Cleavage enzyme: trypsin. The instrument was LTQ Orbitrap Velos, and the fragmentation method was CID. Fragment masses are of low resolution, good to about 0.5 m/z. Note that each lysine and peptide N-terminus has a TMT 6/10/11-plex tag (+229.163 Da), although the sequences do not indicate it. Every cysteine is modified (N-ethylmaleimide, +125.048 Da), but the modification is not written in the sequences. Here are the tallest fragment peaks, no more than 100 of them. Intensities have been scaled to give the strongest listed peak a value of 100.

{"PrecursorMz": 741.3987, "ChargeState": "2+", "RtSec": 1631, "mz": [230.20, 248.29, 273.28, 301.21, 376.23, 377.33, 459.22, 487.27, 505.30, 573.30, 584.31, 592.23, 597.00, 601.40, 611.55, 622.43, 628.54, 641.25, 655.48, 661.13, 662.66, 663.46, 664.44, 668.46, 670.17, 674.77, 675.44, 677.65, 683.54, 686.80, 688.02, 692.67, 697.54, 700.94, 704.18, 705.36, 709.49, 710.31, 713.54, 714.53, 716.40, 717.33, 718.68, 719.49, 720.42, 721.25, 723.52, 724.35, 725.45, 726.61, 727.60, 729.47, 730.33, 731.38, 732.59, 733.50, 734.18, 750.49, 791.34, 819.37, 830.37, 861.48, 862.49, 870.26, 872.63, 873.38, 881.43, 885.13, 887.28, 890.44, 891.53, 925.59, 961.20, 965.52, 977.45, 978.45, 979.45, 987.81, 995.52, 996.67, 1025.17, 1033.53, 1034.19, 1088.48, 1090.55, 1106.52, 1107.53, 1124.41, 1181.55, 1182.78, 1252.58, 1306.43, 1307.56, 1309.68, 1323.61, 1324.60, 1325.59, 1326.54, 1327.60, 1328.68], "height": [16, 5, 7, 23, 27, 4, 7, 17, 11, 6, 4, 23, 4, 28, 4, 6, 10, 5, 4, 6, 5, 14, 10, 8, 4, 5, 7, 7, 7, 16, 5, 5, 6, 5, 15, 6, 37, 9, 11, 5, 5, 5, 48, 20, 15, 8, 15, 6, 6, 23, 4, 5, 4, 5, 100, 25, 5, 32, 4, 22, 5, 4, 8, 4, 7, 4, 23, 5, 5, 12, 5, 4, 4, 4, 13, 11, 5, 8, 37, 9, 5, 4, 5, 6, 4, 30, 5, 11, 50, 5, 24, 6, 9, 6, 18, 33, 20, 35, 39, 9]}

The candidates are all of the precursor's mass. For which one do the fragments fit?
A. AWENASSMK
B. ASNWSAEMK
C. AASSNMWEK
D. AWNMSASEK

AWNMSASEK, labeled D. Match counts for b and y ions: 7 for A, 5 for B, 8 for C and 16 for D.

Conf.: 99%
Ions assigned:
376.23	y1
505.30	y2
592.23	y3
663.46	y4
750.49	y5
881.43	y6
995.52	y7
1181.55	y8
301.21	b1
487.27	b2
601.40	b3
819.37	b5
890.44	b6
977.45	b7
1106.52	b8
584.31	b3-NH3
1088.48	b8-H2O
273.28	a1
459.22	a2
573.30	a3
732.59	prec-H2O++
377.33	y1 iso1
891.53	b6 iso1
996.67	y7 iso1
1107.53	b8 iso1